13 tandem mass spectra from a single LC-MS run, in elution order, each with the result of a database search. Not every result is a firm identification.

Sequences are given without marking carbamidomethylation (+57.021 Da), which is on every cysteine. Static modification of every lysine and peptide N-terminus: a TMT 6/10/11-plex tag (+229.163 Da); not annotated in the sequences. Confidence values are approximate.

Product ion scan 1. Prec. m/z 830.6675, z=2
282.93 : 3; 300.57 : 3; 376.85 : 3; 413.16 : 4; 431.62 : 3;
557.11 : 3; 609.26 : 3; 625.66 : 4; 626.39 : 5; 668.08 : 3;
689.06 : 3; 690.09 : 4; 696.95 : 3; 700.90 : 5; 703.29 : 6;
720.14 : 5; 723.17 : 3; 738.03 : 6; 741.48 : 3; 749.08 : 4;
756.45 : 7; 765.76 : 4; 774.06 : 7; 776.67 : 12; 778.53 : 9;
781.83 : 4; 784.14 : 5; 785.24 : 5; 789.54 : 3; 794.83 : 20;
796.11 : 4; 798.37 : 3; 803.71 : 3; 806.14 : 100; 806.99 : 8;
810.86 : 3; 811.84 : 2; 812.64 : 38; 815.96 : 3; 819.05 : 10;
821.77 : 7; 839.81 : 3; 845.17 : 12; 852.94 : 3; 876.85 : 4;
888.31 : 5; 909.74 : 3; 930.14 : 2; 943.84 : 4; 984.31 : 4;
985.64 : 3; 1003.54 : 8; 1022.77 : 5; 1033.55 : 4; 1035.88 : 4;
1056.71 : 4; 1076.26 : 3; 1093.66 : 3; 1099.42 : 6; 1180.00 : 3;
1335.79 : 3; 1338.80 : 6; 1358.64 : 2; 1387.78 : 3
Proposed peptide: no reliable match

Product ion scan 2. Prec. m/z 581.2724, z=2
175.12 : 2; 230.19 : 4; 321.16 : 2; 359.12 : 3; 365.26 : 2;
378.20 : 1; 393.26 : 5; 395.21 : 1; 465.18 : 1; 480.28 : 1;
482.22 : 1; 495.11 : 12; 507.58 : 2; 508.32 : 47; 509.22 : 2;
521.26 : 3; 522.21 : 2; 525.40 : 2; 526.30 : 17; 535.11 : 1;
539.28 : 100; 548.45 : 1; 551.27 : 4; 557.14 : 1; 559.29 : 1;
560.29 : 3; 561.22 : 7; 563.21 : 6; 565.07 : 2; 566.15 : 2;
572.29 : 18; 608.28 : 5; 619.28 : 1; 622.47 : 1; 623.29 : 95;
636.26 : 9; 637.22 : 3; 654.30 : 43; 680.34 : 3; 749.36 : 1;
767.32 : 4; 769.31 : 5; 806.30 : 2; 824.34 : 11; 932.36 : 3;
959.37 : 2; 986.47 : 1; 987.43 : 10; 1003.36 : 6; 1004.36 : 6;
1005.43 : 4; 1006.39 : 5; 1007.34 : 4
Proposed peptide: not identified

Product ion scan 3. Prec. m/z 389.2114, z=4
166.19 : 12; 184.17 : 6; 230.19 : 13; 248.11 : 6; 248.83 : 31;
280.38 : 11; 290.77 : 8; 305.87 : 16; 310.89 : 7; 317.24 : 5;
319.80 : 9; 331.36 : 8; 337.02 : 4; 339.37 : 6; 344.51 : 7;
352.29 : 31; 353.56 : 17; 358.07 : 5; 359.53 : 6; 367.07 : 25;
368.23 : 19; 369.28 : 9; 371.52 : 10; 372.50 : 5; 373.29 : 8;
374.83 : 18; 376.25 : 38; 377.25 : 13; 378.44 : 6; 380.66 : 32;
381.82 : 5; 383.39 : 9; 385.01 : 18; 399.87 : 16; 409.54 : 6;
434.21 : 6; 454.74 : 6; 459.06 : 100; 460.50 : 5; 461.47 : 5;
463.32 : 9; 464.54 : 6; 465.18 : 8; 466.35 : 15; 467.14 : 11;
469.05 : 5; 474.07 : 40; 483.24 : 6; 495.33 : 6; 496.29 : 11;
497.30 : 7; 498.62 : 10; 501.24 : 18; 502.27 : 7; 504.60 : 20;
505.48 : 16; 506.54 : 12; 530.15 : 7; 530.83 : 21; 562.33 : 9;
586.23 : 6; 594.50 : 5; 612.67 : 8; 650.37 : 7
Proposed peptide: HQIEEELDRR
Probability: 0.65
Marked peaks: y2^2 at 166.19 | y4^2 at 280.38 | y2 at 331.36 | b1 at 367.07 | prec-H2O^4 at 385.01 | y7^2 at 474.07 | b2 at 495.33 | b6^2 at 498.62 | y9^2 at 594.50

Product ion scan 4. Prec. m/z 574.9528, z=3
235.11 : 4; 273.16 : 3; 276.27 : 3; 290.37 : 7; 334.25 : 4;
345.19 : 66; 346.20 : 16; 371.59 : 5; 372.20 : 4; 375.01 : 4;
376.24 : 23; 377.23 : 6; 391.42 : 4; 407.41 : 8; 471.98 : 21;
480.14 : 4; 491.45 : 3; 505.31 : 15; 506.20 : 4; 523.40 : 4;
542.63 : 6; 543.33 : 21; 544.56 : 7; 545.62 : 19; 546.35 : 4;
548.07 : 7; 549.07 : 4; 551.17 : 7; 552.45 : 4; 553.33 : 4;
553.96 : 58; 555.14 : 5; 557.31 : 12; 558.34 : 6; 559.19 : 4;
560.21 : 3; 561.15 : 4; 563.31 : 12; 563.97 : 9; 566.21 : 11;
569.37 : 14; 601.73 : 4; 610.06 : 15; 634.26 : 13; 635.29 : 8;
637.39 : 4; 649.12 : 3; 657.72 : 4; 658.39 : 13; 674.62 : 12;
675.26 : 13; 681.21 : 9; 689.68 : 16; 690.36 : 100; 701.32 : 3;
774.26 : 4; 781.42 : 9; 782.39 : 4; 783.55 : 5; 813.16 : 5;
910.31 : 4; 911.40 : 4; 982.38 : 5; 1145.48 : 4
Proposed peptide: DPHYAEM(ox)EEK
Probability: 0.99
Marked peaks: b1 at 345.19 | y1 at 376.24 | y1 isotope at 377.23 | b5^2 at 407.41 | b6^2 at 471.98 | y6^2 at 491.45 | y2 at 505.31 | y2 isotope at 506.20 | b7^2 at 545.62 | y7-H2O^2 at 563.97 | b8^2 at 610.06 | y3 at 634.26 | b9^2 at 674.62 | y9^2 at 689.68 | y4 at 781.42 | y4 isotope at 782.39

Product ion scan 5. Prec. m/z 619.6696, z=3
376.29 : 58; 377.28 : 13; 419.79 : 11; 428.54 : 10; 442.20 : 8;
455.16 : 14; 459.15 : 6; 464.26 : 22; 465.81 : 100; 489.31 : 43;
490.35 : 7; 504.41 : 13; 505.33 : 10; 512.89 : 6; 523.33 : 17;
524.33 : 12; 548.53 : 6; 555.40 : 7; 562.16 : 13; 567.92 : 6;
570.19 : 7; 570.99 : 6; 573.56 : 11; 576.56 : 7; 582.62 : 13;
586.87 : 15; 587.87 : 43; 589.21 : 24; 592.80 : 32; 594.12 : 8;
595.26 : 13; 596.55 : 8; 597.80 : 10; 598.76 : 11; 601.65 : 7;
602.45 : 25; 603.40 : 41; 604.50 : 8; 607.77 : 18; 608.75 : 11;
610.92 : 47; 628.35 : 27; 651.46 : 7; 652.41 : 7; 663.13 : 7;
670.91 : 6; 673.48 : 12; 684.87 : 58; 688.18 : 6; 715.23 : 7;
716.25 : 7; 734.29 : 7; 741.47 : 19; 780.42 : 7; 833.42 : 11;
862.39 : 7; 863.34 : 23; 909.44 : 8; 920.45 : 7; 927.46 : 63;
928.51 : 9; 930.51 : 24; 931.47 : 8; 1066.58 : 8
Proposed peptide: TGHDDTAPCAILK
Probability: 0.95
Marked peaks: y1 at 376.29 | y1 isotope at 377.28 | b6-H2O^2 at 419.79 | b7^2 at 464.26 | y6^2 at 465.81 | y2 at 489.31 | y2 isotope at 490.35 | b8^2 at 512.89 | b9^2 at 592.80 | y3 at 602.45 | b10^2 at 628.35 | y4 at 673.48 | b11^2 at 684.87 | b12^2 at 741.47 | y5 at 833.42 | b7-H2O at 909.44 | b7 at 927.46 | b7 isotope at 928.51 | y6 at 930.51 | y6 isotope at 931.47

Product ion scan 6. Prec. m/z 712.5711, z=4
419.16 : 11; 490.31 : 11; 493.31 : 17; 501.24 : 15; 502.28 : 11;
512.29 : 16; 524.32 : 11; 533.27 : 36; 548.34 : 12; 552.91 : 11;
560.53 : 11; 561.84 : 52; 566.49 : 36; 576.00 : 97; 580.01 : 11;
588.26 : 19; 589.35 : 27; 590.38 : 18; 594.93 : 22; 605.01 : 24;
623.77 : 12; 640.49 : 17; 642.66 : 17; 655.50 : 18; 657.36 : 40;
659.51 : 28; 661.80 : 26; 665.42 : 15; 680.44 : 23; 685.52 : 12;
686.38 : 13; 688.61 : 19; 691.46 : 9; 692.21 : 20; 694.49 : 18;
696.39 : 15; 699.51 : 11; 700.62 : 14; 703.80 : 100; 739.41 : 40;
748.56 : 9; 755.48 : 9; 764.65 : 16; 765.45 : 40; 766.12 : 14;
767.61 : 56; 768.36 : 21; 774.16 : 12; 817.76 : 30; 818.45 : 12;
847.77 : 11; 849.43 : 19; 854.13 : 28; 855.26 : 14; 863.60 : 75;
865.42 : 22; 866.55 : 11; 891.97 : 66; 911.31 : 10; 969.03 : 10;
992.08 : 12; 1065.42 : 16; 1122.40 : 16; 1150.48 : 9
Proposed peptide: no peptide assigned

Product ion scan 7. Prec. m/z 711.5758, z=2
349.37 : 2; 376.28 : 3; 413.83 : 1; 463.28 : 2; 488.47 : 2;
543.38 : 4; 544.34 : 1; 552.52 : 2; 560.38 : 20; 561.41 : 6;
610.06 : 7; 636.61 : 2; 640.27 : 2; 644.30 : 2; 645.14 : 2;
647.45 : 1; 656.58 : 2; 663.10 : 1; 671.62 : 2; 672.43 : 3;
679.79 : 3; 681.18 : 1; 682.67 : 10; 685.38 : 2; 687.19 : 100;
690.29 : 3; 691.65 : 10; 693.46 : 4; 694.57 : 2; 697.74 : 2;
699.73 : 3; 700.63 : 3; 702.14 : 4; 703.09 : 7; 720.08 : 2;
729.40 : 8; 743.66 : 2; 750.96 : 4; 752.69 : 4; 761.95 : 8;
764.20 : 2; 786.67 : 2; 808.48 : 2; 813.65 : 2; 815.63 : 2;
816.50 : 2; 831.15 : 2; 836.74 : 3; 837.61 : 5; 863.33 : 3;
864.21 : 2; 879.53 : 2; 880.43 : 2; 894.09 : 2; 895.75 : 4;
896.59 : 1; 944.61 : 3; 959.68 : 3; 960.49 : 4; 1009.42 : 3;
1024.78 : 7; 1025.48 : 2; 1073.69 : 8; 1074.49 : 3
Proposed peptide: not identified

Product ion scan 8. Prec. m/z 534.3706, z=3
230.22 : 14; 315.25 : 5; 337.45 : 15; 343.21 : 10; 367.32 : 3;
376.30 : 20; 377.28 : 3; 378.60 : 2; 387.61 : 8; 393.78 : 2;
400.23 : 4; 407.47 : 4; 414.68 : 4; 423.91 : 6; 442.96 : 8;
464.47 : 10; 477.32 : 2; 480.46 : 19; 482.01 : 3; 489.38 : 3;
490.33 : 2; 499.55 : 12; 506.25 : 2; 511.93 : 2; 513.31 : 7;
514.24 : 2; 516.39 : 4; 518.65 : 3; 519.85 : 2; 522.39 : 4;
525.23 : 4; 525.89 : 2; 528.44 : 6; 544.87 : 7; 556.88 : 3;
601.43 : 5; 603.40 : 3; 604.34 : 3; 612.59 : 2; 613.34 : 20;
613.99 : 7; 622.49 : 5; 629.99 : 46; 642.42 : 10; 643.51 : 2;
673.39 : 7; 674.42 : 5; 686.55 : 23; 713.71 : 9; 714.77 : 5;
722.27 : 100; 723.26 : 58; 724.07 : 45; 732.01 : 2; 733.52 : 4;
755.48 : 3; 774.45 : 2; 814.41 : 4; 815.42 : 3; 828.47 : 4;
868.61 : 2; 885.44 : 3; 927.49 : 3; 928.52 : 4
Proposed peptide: LAEVILKK
Probability: 0.85
Marked peaks: a1 at 315.25 | b1 at 343.21 | y1 at 376.30 | y1 isotope at 377.28 | y4^2 at 480.46 | b7^2 at 613.34 | y7^2 at 629.99 | b4 at 642.42 | b4 isotope at 643.51 | y2 at 733.52 | b5 at 755.48 | b6 at 868.61

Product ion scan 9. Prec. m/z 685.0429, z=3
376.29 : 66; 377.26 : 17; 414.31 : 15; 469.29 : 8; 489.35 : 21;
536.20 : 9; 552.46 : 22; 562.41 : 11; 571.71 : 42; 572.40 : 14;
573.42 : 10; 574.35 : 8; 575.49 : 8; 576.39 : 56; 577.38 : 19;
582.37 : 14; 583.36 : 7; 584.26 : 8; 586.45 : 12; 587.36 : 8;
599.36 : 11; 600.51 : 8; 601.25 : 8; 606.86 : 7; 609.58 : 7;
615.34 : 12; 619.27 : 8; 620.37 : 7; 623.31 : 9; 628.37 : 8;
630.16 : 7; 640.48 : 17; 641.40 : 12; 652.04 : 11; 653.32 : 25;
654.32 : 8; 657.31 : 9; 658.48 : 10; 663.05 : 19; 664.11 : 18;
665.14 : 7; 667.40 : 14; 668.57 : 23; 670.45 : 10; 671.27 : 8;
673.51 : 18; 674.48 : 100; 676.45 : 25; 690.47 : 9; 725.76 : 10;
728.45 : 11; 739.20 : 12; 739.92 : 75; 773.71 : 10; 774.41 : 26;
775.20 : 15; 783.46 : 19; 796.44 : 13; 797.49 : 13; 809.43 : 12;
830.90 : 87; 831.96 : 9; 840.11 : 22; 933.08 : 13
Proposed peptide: unidentified

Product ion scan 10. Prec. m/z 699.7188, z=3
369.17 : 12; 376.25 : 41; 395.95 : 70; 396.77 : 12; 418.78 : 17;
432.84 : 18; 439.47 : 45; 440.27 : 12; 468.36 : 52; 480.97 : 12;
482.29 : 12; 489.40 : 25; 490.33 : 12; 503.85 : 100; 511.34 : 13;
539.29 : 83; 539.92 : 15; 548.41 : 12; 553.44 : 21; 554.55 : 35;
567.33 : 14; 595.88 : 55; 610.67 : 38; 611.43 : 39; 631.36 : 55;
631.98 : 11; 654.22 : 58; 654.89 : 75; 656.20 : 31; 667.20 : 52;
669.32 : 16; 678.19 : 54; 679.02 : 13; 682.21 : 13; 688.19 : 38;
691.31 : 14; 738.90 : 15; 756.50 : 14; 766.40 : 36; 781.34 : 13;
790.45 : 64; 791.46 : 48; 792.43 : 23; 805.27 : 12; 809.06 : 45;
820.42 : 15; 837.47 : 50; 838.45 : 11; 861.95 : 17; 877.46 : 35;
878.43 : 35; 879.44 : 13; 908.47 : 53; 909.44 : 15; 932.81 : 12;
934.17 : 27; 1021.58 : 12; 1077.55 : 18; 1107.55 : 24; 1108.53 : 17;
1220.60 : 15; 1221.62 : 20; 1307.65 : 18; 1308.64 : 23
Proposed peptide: no reliable match

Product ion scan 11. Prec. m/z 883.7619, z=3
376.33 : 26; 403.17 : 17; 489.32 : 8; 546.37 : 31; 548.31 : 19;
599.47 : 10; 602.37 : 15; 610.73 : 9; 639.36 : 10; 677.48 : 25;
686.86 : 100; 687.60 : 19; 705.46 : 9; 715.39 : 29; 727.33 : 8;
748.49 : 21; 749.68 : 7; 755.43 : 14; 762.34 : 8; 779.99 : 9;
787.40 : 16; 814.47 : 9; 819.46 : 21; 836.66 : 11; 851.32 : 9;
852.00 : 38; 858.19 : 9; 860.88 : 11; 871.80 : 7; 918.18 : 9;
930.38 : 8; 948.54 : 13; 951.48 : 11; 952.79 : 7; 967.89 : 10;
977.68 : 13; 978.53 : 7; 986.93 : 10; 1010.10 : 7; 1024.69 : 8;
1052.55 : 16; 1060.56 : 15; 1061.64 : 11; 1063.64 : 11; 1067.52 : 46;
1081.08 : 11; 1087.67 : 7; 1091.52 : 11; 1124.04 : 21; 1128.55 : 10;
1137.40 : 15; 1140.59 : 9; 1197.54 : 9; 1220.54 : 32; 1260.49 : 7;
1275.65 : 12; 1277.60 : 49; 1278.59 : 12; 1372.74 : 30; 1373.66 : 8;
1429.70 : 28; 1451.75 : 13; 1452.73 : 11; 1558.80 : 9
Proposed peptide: unidentified

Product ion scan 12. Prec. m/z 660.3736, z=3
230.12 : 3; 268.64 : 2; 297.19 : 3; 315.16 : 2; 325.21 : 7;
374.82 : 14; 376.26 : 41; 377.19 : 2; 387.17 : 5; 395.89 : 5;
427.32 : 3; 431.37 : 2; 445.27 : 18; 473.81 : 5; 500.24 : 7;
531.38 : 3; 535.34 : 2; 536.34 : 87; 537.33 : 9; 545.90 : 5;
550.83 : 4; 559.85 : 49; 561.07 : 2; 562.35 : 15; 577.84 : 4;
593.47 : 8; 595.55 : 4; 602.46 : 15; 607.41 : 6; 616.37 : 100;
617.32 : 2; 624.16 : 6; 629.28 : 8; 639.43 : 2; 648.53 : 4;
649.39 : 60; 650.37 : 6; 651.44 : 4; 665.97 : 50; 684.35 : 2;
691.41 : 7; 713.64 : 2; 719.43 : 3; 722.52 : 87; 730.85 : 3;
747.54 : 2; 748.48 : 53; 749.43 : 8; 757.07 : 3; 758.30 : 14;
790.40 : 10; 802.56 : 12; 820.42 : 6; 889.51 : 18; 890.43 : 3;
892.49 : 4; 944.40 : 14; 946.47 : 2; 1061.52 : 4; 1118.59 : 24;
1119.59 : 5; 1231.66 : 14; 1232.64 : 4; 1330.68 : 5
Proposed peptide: M(ox)EQRQISLEGSVK
Probability: 0.50
Marked peaks: y5^2 at 374.82 | y1 at 376.26 | b4^2 at 395.89 | y8^2 at 531.38 | b7-H2O^2 at 550.83 | b7^2 at 559.85 | y3 at 562.35 | y9^2 at 595.55 | y4-NH3 at 602.46 | b8-H2O^2 at 607.41 | b8^2 at 616.37 | y5 at 748.48 | y5 isotope at 749.43 | b4 at 790.40 | b12^2 at 802.56 | y8 at 1061.52 | b7 at 1118.59 | b7 isotope at 1119.59 | b8 at 1231.66 | b8 isotope at 1232.64

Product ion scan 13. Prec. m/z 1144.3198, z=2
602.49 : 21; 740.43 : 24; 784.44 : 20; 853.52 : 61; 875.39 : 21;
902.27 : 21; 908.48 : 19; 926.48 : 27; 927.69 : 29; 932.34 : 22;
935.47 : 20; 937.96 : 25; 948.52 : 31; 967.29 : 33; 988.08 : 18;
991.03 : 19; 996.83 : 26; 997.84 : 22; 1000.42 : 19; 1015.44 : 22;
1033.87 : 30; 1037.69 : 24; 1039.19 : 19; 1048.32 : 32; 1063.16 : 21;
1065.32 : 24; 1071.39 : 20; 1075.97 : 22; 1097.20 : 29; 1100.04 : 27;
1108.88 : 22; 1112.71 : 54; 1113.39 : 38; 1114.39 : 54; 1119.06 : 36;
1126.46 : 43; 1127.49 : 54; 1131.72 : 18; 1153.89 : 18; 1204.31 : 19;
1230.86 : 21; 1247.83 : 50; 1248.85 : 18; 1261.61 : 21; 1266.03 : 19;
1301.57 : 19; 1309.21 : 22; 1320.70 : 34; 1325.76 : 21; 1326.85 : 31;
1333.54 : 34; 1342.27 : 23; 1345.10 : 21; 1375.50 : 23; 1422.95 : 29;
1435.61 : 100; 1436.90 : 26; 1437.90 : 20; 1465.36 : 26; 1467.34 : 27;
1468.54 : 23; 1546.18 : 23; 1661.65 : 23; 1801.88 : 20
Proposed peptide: unknown

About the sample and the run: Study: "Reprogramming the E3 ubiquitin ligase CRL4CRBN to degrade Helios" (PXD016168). This sample is of Homo sapiens origin. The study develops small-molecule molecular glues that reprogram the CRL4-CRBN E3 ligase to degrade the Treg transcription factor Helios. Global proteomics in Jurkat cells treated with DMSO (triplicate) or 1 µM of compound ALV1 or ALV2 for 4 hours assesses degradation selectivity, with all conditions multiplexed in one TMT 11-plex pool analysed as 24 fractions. Recorded for this sample: run type: fraction series; strain: Jurkat; material: cells; health: T-cell acute lymphoblastic leukemia cell line; time: 4 hours; tmt channels: vehicle (DMSO) x3, ALV1 1 µM, ALV2 1 µM; fraction: 2. Protein digestion was performed with trypsin. How were the spectra acquired? On Orbitrap Fusion Lumos, using CID. The fragment scans are low resolution (about ±0.5 m/z).